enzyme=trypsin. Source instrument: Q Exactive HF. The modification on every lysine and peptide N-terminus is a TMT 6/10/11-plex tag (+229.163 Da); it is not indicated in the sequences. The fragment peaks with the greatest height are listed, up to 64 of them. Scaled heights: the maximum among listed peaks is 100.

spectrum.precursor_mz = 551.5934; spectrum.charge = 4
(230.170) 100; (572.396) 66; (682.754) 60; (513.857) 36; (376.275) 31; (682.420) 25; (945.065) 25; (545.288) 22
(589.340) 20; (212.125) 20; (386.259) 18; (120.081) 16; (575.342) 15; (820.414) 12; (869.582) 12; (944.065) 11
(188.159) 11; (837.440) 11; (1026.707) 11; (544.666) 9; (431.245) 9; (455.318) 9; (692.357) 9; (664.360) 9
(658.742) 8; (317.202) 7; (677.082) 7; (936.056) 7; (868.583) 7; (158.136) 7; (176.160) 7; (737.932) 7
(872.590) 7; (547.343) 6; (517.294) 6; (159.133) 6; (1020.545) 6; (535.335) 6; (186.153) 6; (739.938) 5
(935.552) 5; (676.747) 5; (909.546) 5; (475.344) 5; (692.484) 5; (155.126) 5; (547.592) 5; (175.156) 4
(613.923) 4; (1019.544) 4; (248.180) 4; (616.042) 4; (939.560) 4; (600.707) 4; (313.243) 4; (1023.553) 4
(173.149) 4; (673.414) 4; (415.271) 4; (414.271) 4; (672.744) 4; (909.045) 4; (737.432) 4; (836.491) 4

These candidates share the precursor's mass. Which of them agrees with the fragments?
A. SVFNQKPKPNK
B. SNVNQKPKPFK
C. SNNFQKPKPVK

Option: C; peptide: SNNFQKPKPVK.

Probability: 0.99
Assigned peaks:
230.170  whole tag
572.396  y(3)
513.857  y(5)^2+
376.275  y(1)
545.288  b(3)
589.340  b(6)^2+
120.081  imm(F)
820.414  b(5)
1026.707  y(5)
544.666  b(8)^3+
431.245  b(2)
692.357  b(4)
664.360  a(4)
317.202  b(1)
547.343  precursor-NH3^4+
517.294  a(3)
475.344  y(2)
692.484  y(6)^2+
547.592  precursor-NH3^4+ isotope